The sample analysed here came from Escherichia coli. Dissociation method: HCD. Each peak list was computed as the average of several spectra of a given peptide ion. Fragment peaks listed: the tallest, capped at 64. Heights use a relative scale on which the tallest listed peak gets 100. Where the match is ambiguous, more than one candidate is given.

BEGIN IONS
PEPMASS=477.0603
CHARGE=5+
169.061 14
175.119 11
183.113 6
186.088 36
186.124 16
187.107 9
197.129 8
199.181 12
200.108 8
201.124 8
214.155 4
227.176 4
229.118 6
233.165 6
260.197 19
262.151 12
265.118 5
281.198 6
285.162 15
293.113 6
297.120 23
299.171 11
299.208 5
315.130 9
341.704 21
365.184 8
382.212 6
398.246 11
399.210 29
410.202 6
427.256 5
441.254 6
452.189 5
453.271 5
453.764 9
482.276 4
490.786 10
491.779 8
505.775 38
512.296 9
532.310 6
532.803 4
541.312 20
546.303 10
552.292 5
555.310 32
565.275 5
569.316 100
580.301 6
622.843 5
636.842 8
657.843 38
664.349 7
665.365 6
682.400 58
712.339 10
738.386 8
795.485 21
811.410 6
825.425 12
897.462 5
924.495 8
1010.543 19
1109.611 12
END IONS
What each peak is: {"175.119": "y1 +R", "262.151": "y2 +S", "399.210": "y3 +H", "200.108": "y3(2+)", "512.296": "y4 +I", "569.316": "y5 +G", "285.162": "y5(2+)", "682.400": "y6 +I", "341.704": "y6(2+)", "795.485": "y7 +I", "398.246": "y7(2+)", "490.786": "y9(2+) +GQ", "186.124": "b2 +GK", "299.208": "b3 +L", "441.254": "b9(2+)", "1010.543": "b10 +E", "505.775": "b10(2+)", "1109.611": "b11 +V", "555.310": "b11(2+)", "636.842": "b12(2+) +Y", "552.292": "y5-17", "453.271": "y8-18(2+)", "453.764": "y8-17(2+)", "482.276": "y9-17(2+)", "281.198": "b3-18", "546.303": "b11-18(2+)", "186.088": "GQ internal", "199.181": "II-28 internal", "201.124": "EV-28 internal", "227.176": "II internal", "229.118": "EV internal", "265.118": "YE-28 internal", "293.113": "YE internal", "297.120": "EGQ-18 internal", "299.171": "GQI internal", "315.130": "EGQ internal"}
Possible peptides:
1) GKLFLGHGAEVYEGQIIGIHSR 99%
Modified residues: none
Monoisotopic mass: 2380.2652 Da
Bonds covered: 14 of 21
Taxon: Escherichia coli
Order not fixed by the main ion series: G1-K2, F4-A9, G14-Q15